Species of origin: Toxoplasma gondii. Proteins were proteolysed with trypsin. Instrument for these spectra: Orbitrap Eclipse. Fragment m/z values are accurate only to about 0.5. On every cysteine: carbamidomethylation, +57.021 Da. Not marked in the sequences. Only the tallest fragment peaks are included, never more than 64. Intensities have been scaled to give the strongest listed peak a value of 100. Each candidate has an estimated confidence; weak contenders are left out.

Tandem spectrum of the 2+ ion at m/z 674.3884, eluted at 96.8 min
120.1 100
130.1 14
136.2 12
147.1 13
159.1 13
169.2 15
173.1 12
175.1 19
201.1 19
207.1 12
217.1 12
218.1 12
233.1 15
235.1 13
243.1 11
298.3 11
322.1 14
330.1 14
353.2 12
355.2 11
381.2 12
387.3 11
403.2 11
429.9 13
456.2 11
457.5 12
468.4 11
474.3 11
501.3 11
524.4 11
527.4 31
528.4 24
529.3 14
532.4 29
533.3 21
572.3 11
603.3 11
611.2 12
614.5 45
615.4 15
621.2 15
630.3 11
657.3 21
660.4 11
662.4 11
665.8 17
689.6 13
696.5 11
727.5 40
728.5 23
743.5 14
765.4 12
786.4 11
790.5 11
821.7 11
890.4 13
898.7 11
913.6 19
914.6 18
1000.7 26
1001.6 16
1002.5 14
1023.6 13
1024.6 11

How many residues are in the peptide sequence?
Peptide length = 12 residues.

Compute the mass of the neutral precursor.
1346.762 Da, where the mass equals 2 times (m/z − 1.00728).

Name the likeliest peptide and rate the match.
LSFSWLSPLVAK, probability 99%

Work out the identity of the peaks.
120.1: immonium F | 130.1: y1-NH3 | 147.1: y1 | 159.1: immonium W | 173.1: a2 | 201.1: b2 | 330.1: b3-H2O | 457.5: y8^2 | 527.4: y5 | 603.3: b5-H2O | 614.5: y6 | 615.4: y6 M+1 | 727.5: y7 | 728.5: y7 M+1 | 913.6: y8 | 1000.7: y9 | 1001.6: y9 M+1

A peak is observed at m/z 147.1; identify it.
The annotation at m/z 147.1 is y1, which stands for the last residue (K), charge 1+.

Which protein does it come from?
ABC transporter transmembrane region domain-containing protein (TGME49_320460, S8FD11), residues 301 to 312.

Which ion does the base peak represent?
m/z 120.1 is assigned as immonium F, that is, the immonium ion of phenylalanine.

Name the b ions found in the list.
b2.